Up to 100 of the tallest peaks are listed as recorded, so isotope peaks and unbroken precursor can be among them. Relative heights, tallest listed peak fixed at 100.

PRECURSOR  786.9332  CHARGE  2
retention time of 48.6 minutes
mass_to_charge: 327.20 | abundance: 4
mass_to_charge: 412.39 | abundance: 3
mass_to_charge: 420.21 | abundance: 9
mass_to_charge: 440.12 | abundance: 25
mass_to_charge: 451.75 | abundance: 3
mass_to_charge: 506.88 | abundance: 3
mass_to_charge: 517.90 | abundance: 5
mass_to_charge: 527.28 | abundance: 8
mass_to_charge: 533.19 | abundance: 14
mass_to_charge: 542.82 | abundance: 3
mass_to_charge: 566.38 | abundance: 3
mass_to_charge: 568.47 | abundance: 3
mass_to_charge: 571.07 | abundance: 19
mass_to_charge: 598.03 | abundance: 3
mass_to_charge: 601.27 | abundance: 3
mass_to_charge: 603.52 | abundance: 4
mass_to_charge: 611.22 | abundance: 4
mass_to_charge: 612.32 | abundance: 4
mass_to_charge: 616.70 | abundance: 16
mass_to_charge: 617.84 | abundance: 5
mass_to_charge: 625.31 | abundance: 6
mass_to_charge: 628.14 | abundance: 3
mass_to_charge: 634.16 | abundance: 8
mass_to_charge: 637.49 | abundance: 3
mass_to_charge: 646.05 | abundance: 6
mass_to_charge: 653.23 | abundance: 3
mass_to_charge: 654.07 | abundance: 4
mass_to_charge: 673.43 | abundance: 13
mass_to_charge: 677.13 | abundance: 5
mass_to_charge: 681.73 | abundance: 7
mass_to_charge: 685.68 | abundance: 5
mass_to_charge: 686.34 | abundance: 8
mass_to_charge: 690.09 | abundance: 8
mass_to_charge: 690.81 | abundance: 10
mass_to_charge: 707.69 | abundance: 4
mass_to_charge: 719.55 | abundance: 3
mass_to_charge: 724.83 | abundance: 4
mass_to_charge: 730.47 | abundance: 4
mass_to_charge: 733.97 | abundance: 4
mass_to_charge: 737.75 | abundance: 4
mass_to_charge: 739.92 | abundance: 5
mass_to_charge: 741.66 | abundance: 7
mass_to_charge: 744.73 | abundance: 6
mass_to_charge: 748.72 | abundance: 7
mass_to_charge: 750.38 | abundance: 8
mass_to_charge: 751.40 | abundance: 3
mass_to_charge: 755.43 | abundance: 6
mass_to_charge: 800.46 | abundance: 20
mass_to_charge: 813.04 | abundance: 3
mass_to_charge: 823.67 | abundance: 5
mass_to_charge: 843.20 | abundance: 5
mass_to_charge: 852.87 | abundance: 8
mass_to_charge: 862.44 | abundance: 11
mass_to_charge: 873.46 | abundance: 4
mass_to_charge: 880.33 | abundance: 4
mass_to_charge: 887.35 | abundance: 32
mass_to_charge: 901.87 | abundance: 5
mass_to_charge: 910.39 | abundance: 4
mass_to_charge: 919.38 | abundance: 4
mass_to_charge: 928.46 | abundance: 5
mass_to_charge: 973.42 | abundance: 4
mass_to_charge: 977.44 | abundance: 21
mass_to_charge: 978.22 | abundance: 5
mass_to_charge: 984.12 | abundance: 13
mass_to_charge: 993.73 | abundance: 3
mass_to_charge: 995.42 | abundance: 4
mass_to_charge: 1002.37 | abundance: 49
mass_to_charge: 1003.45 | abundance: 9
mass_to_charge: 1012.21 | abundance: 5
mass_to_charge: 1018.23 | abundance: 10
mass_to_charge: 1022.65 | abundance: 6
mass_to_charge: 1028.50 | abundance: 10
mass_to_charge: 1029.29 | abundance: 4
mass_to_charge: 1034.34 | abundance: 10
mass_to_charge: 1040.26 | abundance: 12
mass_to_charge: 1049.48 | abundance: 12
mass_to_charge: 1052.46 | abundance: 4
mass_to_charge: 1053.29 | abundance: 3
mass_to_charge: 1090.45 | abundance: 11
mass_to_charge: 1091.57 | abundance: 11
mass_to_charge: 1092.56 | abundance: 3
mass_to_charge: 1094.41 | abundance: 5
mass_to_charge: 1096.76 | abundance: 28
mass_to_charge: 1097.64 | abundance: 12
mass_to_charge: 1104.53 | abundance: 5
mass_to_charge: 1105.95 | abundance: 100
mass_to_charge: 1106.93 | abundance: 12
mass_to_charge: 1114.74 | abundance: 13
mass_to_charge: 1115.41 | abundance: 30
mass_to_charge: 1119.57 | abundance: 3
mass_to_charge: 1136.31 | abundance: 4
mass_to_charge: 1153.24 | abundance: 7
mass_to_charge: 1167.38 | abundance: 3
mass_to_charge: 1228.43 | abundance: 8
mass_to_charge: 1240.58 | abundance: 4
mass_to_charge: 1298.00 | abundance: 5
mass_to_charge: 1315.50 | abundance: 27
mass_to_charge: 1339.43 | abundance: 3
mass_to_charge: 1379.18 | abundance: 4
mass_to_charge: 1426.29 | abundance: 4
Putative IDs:
* [+57.0215]-SISIIDSPGILSGEK	75%
Measured neutral mass: 1571.852 Da
Peak labels:
1002.37,y10
887.35,y9
1115.41,y11
1315.50,y13
440.12,b4-H2O
800.46,y8
571.07,b5
533.19,y5
1040.26,b10
420.21,y4
1003.45,y10+i
1228.43,y12
1240.58,b12

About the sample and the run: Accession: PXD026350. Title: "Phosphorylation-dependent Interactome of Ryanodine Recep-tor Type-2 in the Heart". Sample origin: Mus musculus. Sample conditions: material: heart ventricle lysate. The proteins were cleaved with trypsin. Spectra were acquired by CID fragmentation; the instrument was LTQ Orbitrap Discovery. Fragment masses are of low resolution, good to about 0.5 m/z.